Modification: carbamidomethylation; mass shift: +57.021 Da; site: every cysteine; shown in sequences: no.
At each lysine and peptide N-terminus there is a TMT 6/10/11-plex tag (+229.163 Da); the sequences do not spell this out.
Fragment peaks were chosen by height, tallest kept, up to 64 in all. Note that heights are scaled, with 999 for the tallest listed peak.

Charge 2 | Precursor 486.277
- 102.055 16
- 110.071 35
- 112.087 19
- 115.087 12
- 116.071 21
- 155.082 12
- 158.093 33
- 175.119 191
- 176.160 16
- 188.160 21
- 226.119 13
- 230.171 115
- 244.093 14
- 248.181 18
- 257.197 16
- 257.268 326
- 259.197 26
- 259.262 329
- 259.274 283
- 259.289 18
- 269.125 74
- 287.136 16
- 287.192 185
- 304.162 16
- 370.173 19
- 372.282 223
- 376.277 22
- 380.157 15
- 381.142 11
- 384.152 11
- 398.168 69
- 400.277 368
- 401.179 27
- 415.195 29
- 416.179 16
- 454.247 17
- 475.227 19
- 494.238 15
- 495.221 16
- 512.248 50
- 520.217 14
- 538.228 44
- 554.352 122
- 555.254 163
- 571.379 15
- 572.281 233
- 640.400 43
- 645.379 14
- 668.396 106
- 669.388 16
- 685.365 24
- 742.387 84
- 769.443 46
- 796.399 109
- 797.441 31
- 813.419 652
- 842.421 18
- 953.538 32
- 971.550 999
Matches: {"GIPGNER": 0.99}
Modified residues: only the fixed ones; Molecular formula: C38[13C]4H71N12[15N]O13; Calculated monoisotopic mass: 970.5399 Da; Matched intensity: 57%; Bonds covered: 6 of 6; Protein: Putative aminopeptidase YsdC (ysdC, P94521); Observed mass: 970.539 Da; Order not shown by the fragments: none
Assigned peaks: y1 175.119, y2 304.162, y4 475.227, y5 572.281, y6 685.365, b1 287.192, b2 400.277, b4 554.352, b5 668.396, b6 797.441, y1-NH3 158.093, y2-NH3 287.136, y3-NH3 401.179, y5-NH3 555.254, a1 259.197, a2 372.282, a5 640.400, a6 769.443, parent 971.550, PGN internal 269.125, PGNE internal 398.168, imm(E) 102.055, imm(R-NH3) 112.087, cleaved tag 230.171

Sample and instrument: The sample is from Bacillus subtilis PY79. Sample details: strain: PY79; material: mature spores; extract: high pH reversed-phase peptide fraction; fraction: 3. Peptides were generated by digestion with trypsin. Spectrometer: Orbitrap Fusion.